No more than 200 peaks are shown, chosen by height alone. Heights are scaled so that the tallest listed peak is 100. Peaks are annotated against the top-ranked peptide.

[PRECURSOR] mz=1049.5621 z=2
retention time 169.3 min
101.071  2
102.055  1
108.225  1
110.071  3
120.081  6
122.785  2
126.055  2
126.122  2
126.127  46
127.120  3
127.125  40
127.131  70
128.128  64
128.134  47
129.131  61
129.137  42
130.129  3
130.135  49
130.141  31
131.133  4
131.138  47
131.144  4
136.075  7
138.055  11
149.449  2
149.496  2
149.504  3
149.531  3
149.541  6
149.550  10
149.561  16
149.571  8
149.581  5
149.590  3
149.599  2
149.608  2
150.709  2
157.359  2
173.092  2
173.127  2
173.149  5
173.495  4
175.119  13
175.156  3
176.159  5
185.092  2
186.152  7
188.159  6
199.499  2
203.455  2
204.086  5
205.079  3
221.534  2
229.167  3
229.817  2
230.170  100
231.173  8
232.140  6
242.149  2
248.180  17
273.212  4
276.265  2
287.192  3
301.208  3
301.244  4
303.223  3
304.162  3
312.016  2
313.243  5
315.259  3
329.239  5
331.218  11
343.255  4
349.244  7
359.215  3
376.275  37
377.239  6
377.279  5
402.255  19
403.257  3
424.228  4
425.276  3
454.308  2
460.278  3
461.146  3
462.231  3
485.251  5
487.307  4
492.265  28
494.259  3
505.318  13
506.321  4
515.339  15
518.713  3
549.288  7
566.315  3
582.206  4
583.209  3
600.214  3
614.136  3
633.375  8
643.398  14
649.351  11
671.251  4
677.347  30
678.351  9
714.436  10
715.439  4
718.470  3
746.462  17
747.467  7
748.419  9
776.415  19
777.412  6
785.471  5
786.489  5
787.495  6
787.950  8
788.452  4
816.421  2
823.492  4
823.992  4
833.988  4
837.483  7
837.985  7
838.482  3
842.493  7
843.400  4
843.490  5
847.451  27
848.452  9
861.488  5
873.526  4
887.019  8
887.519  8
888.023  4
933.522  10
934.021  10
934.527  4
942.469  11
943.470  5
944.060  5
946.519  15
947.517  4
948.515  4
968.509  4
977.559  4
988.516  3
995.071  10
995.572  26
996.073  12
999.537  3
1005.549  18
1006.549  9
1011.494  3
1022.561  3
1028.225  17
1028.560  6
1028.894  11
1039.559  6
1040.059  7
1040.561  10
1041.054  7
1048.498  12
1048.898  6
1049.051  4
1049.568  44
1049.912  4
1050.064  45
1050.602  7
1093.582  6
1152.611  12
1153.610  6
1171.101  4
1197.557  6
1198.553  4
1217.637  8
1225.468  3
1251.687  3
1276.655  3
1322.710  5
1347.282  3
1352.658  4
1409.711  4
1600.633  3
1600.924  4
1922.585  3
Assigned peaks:
- 101.071: Q immonium
- 102.055: E immonium
- 120.081: F immonium
- 126.122: reporter
- 126.127: reporter
- 127.120: reporter
- 127.125: reporter
- 127.131: reporter
- 128.128: reporter
- 128.134: reporter
- 129.131: reporter
- 129.137: reporter
- 130.129: reporter
- 130.135: reporter
- 130.141: reporter
- 131.133: reporter
- 131.138: reporter
- 131.144: reporter
- 230.170: cleaved tag
- 231.173: cleaved tag iso1
- 349.244: a1
- 376.275: y1
- 377.239: b1
- 377.279: y1 iso1
- 487.307: y2-H2O
- 492.265: b2
- 505.318: y2
- 506.321: y2 iso1
- 549.288: b3
- 633.375: y3
- 649.351: a4
- 677.347: b4
- 678.351: b4 iso1
- 746.462: y4
- 747.467: y4 iso1
- 748.419: a5
- 776.415: b5
- 777.412: b5 iso1
- 847.451: b6
- 848.452: b6 iso1
- 861.488: y5
- 946.519: b7
- 947.517: b7 iso1
- 948.515: y6
- 988.516: y7-NH3
- 1005.549: y7
- 1006.549: y7 iso1
- 1040.561: precursor-H2O(2+)
- 1041.054: precursor-H2O(2+) iso1
- 1049.568: precursor(2+)
- 1050.064: precursor(2+) iso1
- 1093.582: b8
- 1152.611: y8
- 1153.610: y8 iso1
- 1251.687: y9
- 1322.710: y10
- 1352.658: b11
Ranked matches:
* [+229.1629]-FDGQVAVFGSDLQEK[+229.1629] - 0.99
Calculated mass: 2097.1148 Da
Backbone bonds with an ion: 14 of 14
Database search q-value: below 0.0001
Protein: Ubiquitin-like modifier-activating enzyme 1 (UBA1, A0A0B8RZ10)
Location: 451-465
Neutral mass: 2097.110 Da
Order not shown by the fragments: none

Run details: The sample was taken from Sus scrofa domesticus. Sample conditions: strain: Large White; material: myocardial tissue. Protease used: trypsin. The instrument was Orbitrap Fusion, and the fragmentation method was HCD.